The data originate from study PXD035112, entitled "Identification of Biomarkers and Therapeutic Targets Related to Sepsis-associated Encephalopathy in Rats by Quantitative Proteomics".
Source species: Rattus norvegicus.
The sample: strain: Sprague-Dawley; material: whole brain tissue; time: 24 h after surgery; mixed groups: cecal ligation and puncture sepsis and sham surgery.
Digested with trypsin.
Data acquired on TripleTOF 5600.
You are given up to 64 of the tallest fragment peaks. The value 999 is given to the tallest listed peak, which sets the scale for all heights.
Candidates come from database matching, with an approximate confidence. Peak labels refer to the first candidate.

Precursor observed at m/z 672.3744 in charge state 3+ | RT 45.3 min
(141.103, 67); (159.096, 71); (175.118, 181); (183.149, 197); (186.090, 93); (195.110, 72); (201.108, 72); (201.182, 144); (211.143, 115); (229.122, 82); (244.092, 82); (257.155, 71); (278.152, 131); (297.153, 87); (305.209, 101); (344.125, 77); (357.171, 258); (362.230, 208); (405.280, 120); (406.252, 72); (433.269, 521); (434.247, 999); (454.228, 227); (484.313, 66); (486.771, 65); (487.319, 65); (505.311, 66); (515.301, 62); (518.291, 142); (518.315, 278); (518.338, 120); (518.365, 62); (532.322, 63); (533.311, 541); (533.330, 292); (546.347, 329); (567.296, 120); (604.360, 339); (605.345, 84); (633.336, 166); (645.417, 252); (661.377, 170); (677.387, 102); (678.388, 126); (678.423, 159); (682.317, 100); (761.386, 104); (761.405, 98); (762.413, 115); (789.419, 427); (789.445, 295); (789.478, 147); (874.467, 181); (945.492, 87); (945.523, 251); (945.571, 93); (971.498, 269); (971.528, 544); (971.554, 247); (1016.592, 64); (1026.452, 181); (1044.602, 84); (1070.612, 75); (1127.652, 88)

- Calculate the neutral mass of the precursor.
  2014.101 Da, i.e. (m/z − 1.00728) × 3.

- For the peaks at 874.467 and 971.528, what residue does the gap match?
  A gap of 97.061 fits proline (P), residue mass 97.053.

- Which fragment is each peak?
  175.118 is y1, 518.315 is y4, 633.336 is y5, 761.405 is y6, 874.467 is y7, 971.528 is y8, 1070.612 is y9, 434.247 is b1, 533.330 is b2, 604.360 is b3, 661.377 is b4, 789.445 is b5, 945.523 is b7, 1044.602 is b8, 605.345 is y11-NH3++, 406.252 is a1, 454.228 is internal PLQD, 305.209 is cleaved tag

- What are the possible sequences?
  [iTRAQ8plex]-EVAGQVGVPLQDLMVR - 99%

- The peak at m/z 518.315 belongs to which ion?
  The annotation at m/z 518.315 is y4, which stands for the last 4 residues (LMVR), charge 1+.

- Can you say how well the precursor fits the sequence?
  Theory gives m/z 672.3802; the error is then -8.6 ppm.

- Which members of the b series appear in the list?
  b1, b2, b3, b4, b5, b7 and b8.